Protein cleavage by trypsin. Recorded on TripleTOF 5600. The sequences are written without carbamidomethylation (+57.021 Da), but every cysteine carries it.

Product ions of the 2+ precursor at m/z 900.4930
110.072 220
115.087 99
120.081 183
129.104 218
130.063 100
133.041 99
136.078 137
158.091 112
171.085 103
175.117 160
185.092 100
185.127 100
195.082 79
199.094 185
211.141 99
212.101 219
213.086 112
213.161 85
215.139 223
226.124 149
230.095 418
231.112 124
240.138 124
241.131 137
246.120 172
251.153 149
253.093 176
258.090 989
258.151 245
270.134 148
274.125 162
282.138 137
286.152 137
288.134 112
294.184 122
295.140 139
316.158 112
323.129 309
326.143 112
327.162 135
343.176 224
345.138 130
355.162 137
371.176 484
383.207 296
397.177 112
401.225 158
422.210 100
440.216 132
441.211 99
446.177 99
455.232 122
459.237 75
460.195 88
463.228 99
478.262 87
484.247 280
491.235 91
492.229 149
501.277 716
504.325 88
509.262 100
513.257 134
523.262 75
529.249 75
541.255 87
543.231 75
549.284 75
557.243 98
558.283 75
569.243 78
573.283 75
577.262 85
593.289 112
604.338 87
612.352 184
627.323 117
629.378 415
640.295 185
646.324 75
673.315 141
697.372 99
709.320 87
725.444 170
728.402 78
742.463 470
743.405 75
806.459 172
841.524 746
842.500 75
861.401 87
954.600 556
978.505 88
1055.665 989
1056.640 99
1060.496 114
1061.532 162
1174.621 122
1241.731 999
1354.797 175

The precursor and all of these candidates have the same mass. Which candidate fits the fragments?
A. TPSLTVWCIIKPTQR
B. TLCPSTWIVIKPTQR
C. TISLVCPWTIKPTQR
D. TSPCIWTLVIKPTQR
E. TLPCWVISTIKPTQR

(D)
Matched b and y ions per candidate: 4 for A, 8 for B, 5 for C, 11 for D and 5 for E.

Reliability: near certain
Peaks accounted for:
- C(cam) immonium, 133.04
- y1-17, 158.09
- y1, 175.12
- y2-17, 286.15
- internal PCI, 371.18
- b4, 446.18
- y4-17, 484.25
- y4, 501.28
- y5-17, 612.35
- y5, 629.38
- y6-17, 725.44
- y6, 742.46
- y13^2, 806.46
- y7, 841.52
- y8, 954.60
- y9, 1055.67
- y10, 1241.73
- y11, 1354.80